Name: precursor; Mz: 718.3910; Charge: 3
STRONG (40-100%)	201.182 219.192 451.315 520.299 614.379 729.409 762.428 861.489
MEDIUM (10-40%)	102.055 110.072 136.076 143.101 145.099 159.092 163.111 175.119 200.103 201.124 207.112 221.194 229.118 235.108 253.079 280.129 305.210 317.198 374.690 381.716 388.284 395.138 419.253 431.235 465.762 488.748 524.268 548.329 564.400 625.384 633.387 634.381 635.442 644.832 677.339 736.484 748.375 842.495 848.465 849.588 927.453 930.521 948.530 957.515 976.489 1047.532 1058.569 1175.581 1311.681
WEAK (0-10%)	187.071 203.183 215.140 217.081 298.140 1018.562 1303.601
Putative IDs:
1. [iTRAQ8plex]-NTLEVSFTDIDK[iTRAQ8plex]Y | 99%
Chemical formula: C83[13C]14H153N21[15N]2O31; Cleavages seen: 11 of 12; Organism: Penaeus vannamei; Peptide ends: one end was not made by the enzyme; Order not fixed by the main ion series: K12-Y13
Annotation: {"614.38": "y2", "729.41": "y3", "842.50": "y4", "957.52": "y5", "1058.57": "y6", "419.25": "b1", "520.30": "b2", "633.39": "b3", "762.43": "b4", "861.49": "b5", "948.53": "b6", "1311.68": "b9", "930.52": "b6-H2O", "102.06": "immonium E", "136.08": "immonium Y", "305.21": "whole tag"}

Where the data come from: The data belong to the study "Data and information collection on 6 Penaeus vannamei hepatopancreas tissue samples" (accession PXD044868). Sample source (organism): Penaeus vannamei. Sample details: material: hepatopancreas; treatment: white spot syndrome virus infection; time: 12 h post infection. The peptides result from digestion with trypsin. MS/MS acquired on Q Exactive HF.